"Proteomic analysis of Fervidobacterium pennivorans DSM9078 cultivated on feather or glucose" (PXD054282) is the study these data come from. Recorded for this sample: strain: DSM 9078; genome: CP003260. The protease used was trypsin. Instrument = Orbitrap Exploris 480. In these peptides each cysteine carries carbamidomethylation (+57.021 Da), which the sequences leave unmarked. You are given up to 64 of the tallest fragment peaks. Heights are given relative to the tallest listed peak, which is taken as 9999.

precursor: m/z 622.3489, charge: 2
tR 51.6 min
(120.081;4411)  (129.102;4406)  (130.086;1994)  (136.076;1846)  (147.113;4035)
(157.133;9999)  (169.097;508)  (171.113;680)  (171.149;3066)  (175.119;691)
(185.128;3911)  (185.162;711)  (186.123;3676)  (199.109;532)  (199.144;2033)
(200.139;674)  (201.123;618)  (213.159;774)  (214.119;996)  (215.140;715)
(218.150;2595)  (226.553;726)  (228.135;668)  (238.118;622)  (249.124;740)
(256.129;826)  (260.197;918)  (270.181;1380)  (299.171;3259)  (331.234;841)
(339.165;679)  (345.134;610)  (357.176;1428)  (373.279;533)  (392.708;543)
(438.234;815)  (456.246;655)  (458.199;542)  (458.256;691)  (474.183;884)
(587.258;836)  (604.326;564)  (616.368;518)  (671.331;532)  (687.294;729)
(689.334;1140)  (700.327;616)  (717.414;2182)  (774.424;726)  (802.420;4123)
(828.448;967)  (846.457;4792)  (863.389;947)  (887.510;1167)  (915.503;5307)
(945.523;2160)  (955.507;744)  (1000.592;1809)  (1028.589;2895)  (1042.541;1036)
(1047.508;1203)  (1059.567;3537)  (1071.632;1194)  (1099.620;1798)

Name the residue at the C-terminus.
Residue: lysine (K).

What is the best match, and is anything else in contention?
AINVETNEIIK [0.99]

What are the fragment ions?
129.102  y1-H2O
130.086  y1-NH3
147.113  y1
157.133  a2
185.128  b2
260.197  y2
299.171  b3
339.165  int(NEI-H2O)
357.176  int(NEI)
373.279  y3
456.246  int(INVE)
474.183  int(ETNE)
616.368  y5
717.414  y6
828.448  y7-H2O
846.457  y7
945.523  y8
1042.541  y9-NH3
1059.567  y9

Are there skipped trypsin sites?
Missed sites: 0.

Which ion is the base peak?
The peak at m/z 157.133 is the ion a2, which here means the first 2 residues (AI), charge 1+, minus CO.